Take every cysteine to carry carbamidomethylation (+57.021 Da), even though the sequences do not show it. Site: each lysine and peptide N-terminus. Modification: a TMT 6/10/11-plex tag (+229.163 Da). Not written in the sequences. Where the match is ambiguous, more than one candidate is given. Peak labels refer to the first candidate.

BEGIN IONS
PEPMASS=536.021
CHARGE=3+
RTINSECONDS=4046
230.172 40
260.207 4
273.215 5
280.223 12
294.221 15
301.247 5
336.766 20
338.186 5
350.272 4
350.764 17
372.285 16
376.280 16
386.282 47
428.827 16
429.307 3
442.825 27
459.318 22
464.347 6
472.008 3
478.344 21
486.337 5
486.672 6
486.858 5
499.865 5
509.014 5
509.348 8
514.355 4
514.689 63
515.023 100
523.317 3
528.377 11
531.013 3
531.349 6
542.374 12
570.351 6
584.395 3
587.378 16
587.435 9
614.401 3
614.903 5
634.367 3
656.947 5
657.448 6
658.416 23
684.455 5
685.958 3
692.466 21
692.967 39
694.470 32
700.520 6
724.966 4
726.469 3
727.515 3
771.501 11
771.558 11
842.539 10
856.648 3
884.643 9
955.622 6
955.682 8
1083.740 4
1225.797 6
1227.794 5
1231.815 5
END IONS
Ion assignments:
m/z 376.280: y1 +K
m/z 523.317: y2 +M(ox)
m/z 587.435: b1 +K
m/z 294.221: b1(2+)
m/z 700.520: b2 +I
m/z 350.764: b2(2+)
m/z 771.558: b3 +A
m/z 386.282: b3(2+)
m/z 884.643: b4 +L
m/z 442.825: b4(2+)
m/z 955.682: b5 +A
m/z 478.344: b5(2+)
m/z 1083.740: b6 +Q
m/z 542.374: b6(2+)
m/z 459.318: y2-CH4SO
m/z 587.378: y3-CH4SO
m/z 658.416: y4-CH4SO
m/z 771.501: y5-CH4SO
m/z 842.539: y6-CH4SO
m/z 955.622: y7-CH4SO
m/z 856.648: a4
m/z 514.689: p-CH4SO(3+)
m/z 230.172: tag ion
m/z 515.023: p-CH4SO(3+) M+1
Putative peptide: KIALAQM(ox)K
Certainty: 0.99
Calculated monoisotopic mass: 1605.0256 Da | Bond coverage: 7 of 7 | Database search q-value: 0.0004 | Precursor neutral mass: 1605.041 Da | Residues the ladder does not order: none

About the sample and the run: The origin of the sample is Desulfitobacterium hafniense DCB-2. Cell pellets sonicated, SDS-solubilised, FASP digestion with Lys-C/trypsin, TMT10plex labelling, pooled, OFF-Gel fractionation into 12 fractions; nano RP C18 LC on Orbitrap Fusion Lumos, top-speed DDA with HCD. Peptides were produced with trypsin as the protease. Instrument: Orbitrap Fusion Lumos, HCD.